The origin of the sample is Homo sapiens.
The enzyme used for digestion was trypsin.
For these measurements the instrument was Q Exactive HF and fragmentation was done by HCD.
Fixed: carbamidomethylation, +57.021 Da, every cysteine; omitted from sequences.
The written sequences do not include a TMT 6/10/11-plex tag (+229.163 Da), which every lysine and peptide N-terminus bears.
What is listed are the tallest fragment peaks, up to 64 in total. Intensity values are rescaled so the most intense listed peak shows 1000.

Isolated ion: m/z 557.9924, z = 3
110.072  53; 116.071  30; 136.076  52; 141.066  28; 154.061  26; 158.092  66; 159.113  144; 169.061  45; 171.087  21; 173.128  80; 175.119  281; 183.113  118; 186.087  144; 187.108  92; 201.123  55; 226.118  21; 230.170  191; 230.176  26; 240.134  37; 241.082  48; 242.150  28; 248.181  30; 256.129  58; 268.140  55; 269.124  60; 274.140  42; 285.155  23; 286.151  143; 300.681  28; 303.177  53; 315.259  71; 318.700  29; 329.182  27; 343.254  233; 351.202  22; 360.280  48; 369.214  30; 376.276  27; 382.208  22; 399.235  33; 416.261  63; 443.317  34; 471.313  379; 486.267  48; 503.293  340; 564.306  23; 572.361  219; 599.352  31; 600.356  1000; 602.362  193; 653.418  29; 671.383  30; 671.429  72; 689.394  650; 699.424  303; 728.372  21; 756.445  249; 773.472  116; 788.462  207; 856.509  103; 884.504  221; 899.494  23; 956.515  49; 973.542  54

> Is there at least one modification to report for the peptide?
No, none.

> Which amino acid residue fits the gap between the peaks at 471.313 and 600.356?
A residue mass of 129.043, that of glutamate (E), matches the observed gap of 129.043.

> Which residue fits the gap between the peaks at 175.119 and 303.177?
The residue matching the gap of 128.058 is glutamine (Q), residue mass 128.059.

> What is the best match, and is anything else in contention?
LQEVGQVSVSLQR, probability 99%

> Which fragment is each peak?
158.09 y1-NH3, 159.11 int VS-CO, 173.13 int SL-CO, 175.12 y1, 183.11 int SL-H2O, 186.09 int GQ, 187.11 int VS, 201.12 int SL, 230.17 cleaved tag, 242.15 int LQ, 256.13 int SVS-H2O, 274.14 int SVS, 285.16 int VGQ, 286.15 y2-NH3, 303.18 y2, 315.26 a1, 329.18 int SLQ, 343.25 b1, 399.24 y3-NH3, 416.26 y3, 443.32 a2, 471.31 b2, 486.27 y4-NH3, 503.29 y4, 572.36 a3, 600.36 b3, 602.36 y5, 671.38 y6-H2O, 671.43 a4, 689.39 y6, 699.42 b4, 756.45 b5, 788.46 y7, 856.51 a6, 884.50 b6, 899.49 y8-NH3, 956.52 y9-NH3, 973.54 y9